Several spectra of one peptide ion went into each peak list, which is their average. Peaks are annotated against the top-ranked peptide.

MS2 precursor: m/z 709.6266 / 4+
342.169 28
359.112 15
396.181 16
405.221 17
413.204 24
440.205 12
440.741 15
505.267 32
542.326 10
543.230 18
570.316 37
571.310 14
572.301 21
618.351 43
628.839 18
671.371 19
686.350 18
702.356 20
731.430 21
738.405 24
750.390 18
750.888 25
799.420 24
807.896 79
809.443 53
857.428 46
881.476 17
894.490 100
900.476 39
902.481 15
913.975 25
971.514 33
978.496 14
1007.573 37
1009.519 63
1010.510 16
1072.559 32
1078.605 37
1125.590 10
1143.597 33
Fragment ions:
359.112 internal DQD
405.221 b9^2
440.205 internal PAAAE
440.741 b10^2
505.267 b11^2
542.326 y5
570.316 b6
571.310 b6 isotope
572.301 y11^2
628.839 y12^2
671.371 y6
686.350 y13^2
738.405 b8
750.390 y14^2
750.888 y14^2 isotope
799.420 y7
807.896 y15^2
809.443 b9
857.428 y16^2
900.476 y8
913.975 y17^2
971.514 y9
978.496 y18^2
1009.519 b11
1010.510 b21-NH3^2
1072.559 y10
1125.590 y11-H2O
1143.597 y11
Possible identities:
  ATKPTAPAAAELVDQDLATATQEAAKPR [secure, 99%]
PTMs: none
Formula: C121H203N35O43
Explained intensity: 67%
Residues whose order the peaks leave open: A1-A6, P7-A8, A24-R28

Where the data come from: The sample was taken from Zea mays. The data were collected using CID fragmentation.